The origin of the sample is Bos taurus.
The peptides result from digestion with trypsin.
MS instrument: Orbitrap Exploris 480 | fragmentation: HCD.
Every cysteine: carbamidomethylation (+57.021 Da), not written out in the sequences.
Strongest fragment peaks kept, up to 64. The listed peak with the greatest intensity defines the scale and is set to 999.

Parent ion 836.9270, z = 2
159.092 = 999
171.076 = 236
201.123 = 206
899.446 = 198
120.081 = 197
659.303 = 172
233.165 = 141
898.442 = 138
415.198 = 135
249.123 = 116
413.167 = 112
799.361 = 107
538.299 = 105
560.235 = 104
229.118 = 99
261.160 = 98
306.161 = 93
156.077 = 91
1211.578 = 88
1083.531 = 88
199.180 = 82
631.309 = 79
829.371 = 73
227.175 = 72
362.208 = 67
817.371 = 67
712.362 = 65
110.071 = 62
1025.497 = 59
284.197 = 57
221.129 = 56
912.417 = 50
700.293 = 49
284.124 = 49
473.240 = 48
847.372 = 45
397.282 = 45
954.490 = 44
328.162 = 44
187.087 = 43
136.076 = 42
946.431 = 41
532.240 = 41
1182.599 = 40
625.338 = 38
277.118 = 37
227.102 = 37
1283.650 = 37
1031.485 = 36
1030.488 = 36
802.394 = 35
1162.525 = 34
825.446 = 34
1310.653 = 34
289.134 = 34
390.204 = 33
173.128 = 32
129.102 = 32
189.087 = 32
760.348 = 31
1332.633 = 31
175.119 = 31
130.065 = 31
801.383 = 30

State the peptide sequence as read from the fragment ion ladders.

From precursor m/z 836.9270 and charge 2+, the neutral mass comes to 1671.839 Da.

Series: y; read from: C-terminus; start: water plus a proton (19.018):
y1 156.077: +137.059 = H
y3 328.162: +172.085 = a gap consistent with A + T
y5 538.299: +210.137 = a gap consistent with L/I + P
y7 712.362: +174.063 = maybe S + S
y8 825.446: +113.084 = L/I
y9 954.490: +129.044 = E
y10 1083.531: +129.041 = E
y11 1182.599: +99.068 = V
y12 1283.650: +101.051 = T
What is left from the last y ion to MH+: 389.20 = an unread stretch

Beginning at a proton (1.007), read the b ions from the N-terminus:
b2 261.160: +260.153 = a gap consistent with F + L/I
b3 390.204: +129.044 = E

Result: {260.153}ETVEEL{174.063}{210.137}{172.085}H, incomplete where a mass is shown. Any L could be I.

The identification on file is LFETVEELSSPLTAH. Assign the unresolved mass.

LF weighs 260.152, for the gap of 260.153.
SS weighs 174.064, for the gap of 174.063.
PL weighs 210.137, for the gap of 210.137.
TA weighs 172.085, for the gap of 172.085.
Its calculated mass is 1671.836 Da, and the precursor gives 1671.839.

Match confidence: 0.99
Explained peaks:
110.071 → imm. H
120.081 → imm. F
156.077 → y1
233.165 → a2
261.160 → b2
328.162 → y3
362.208 → a3
390.204 → b3
473.240 → b4-H2O
538.299 → y5
712.362 → y7
825.446 → y8
954.490 → y9
1083.531 → y10
1182.599 → y11
1283.650 → y12